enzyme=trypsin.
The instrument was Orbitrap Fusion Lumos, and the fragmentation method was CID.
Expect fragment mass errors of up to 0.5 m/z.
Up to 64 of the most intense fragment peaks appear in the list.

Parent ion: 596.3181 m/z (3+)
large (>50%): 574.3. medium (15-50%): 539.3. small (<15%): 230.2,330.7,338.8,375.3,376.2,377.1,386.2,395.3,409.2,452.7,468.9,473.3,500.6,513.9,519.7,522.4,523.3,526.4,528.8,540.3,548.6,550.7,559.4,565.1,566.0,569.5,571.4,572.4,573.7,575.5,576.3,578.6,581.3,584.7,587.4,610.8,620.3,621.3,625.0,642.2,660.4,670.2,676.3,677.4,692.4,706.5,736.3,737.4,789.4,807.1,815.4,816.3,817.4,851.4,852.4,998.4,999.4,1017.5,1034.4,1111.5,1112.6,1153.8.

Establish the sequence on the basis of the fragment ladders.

The precursor ion (m/z 596.3181, charge 3+) has a neutral mass of 1785.932 Da.

In the y series, reading runs from the C-terminus and begins at water plus a proton (19.018):
y1 376.2: +357.2 = K(+229.16)
y2 539.3: +163.1 = Y
y3 676.3: +137.0 = H
Spacing between the final y ion and MH+: 1110.6 = an open gap

Starting from a proton (1.007), the b series reads from the N-terminus:
b(n) 736.3: +735.3 = an open gap
b(n) 851.4: +115.1 = D
b(n) 998.4: +147.0 = F
b(n) 1111.5: +113.1 = L/I
(MH+ - H2O) less the final b ion: 657.4 = an open gap

These singly charged ions give only part of the sequence: (735.3 Da)DFLHYK[TMT6plex]. I and L are not distinguished.

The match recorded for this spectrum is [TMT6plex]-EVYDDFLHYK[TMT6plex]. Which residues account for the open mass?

[TMT6plex]-EVYD accounts for the 735.3 gap (calc. 735.364).
Its calculated mass is 1785.934 Da, and the precursor gives 1785.932.

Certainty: high
Peak identities: 539.3 (y2); 338.8 (y3(2+)); 376.2 (y1); 851.4 (b5); 625.0 (b8(2+)); 468.9 (y5(2+)); 676.3 (y3); 526.4 (y6(2+)); 1111.5 (b7); 736.3 (b4); 998.4 (b6); 540.3 (y2 13C); 1112.6 (b7 13C); 999.4 (b6 13C); 677.4 (y3 13C); 852.4 (b5 13C); 737.4 (b4 13C); 377.1 (y1 13C)